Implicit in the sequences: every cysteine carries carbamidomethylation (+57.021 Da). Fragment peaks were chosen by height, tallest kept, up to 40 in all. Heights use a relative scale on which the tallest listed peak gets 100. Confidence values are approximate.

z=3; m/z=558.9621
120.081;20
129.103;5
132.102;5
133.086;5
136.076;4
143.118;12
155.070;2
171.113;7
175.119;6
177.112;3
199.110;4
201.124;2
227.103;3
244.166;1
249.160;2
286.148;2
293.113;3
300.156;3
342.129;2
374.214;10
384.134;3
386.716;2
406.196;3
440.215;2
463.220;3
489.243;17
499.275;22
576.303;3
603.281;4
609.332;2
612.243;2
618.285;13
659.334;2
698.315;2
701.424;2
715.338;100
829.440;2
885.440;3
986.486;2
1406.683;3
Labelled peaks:
136.08 Imm-Y
143.12 a2
171.11 b2
175.12 y1
199.11 int. PE-CO
227.10 int. PE
286.15 y2-NH3
293.11 int. EY
300.16 b3
342.13 int. PED
374.21 y3
406.20 int. EYL
463.22 b4
489.24 y4
576.30 b5
618.29 y5
698.32 y6-NH3
715.34 y6
829.44 b8-H2O
885.44 y8
986.49 y9
Possible sequences:
#1 AVEYLLTGIPEDAQR 0.99
Modified residues: none; Calculated mass: 1673.8625 Da; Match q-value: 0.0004; Measured neutral mass: 1673.864 Da; Order taken from the database: A1-V2, G8-I9, A13-Q14

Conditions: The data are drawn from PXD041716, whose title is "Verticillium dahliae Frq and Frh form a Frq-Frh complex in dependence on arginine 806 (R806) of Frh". Species: Verticillium dahliae JR2. Experimental condition: strain: JR2; material: mycelium; medium: simulated xylem medium; time: 2 days; extract: GFP pull-down eluate. For digestion, trypsin was used. Recorded on Q Exactive HF. Fragments with a clear isotope pattern were recalculated as singly charged ions.